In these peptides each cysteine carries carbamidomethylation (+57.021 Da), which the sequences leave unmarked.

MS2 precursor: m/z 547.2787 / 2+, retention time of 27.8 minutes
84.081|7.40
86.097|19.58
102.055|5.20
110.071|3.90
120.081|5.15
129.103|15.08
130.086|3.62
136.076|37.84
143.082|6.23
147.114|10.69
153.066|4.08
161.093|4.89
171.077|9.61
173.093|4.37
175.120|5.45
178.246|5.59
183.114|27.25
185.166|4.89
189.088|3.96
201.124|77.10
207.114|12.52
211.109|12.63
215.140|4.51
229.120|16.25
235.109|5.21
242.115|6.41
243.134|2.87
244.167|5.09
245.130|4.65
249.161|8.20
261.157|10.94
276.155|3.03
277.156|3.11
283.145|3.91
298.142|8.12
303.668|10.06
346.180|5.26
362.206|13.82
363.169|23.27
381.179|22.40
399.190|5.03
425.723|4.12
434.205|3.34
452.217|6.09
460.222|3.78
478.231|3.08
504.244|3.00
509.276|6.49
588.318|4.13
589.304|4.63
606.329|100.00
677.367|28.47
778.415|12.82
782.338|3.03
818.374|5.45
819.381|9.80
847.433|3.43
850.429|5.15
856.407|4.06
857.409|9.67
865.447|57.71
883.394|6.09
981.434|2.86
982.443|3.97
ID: EVSTAPFTNK - 0.99
Modified residues: none
Monoisotopic mass: 1092.5451 Da
Mass error: -2.1 ppm
Intensity explained: 65%
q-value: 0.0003
Observed mass: 1092.543 Da
Order taken from the database: E1-V2
Ion assignments: imm K-NH3 84.081; a1 102.055; imm F 120.081; y1-H2O 129.103; y1-NH3 130.086; y1 147.114; int. ST-CO 161.093; int. ST-H2O 171.077; int. TA 173.093; int. ST 189.088; a2 201.124; b2-H2O 211.109; b2 229.120; int. PF 245.130; y2 261.157; b3-H2O 298.142; y5++ 303.668; int. PFT 346.180; y3 362.206; int. FTN 363.169; b4-H2O 399.190; int. PFTN 460.222; y4 509.276; y5-H2O 588.318; y5-NH3 589.304; y5 606.329; y6 677.367; y7 778.415; y8-H2O 847.433; y8 865.447

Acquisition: Sample from Prevotella intermedia ATCC 25611 = DSM 20706. Experimental condition: strain: ATCC 25611. Proteolysis was carried out with trypsin. MS/MS acquired on Orbitrap Fusion Lumos.